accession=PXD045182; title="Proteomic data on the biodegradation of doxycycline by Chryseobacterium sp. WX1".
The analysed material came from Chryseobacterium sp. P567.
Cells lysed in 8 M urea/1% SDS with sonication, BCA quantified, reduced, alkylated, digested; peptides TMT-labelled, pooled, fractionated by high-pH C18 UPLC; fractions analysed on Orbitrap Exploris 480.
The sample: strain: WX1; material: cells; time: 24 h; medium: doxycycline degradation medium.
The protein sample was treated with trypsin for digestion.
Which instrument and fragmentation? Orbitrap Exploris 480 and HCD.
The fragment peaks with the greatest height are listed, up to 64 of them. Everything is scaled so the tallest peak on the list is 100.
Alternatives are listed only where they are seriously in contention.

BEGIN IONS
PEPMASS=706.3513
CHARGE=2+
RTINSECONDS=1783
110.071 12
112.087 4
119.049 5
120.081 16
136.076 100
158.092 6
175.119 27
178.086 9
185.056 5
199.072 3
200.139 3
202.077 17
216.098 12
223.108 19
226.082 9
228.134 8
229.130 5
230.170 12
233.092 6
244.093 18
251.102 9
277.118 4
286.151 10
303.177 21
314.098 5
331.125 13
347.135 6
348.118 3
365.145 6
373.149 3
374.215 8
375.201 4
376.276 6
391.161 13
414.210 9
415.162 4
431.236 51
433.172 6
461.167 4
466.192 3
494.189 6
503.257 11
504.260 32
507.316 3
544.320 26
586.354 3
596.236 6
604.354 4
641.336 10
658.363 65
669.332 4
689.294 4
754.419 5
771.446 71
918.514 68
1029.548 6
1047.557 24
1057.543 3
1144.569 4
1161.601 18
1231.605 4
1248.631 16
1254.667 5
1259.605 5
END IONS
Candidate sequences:
1. YSNEFLNIGAGAR (prob. 0.99)
Molecular formula: C62H94N18O20
Calculated monoisotopic mass: 1410.6892 Da
Explained intensity: 81%
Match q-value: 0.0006
Peak assignments: 175.119 y1, 303.177 y3, 374.215 y4, 431.236 y5, 544.320 y6, 658.363 y7, 771.446 y8, 918.514 y9, 1047.557 y10, 1161.601 y11, 1248.631 y12, 251.102 b2, 365.145 b3, 494.189 b4, 158.092 y1-17, 229.130 y2-17, 286.151 y3-17, 414.210 y5-17, 641.336 y7-17, 754.419 y8-17, 1029.548 y10-18, 1144.569 y11-17, 1231.605 y12-17, 233.092 b2-18, 347.135 b3-18, 348.118 b3-17, 223.108 a2, 466.192 a4, 200.139 LN-28 internal, 216.098 NE-28 internal, 226.082 NE-18 internal, 228.134 LN internal, 244.093 NE internal, 277.118 EF internal, 331.125 SNE internal, 373.149 NEF-18 internal, 375.201 FLN internal, 391.161 NEF internal, 112.087 imm. R-17, 120.081 imm. F, 136.076 imm. Y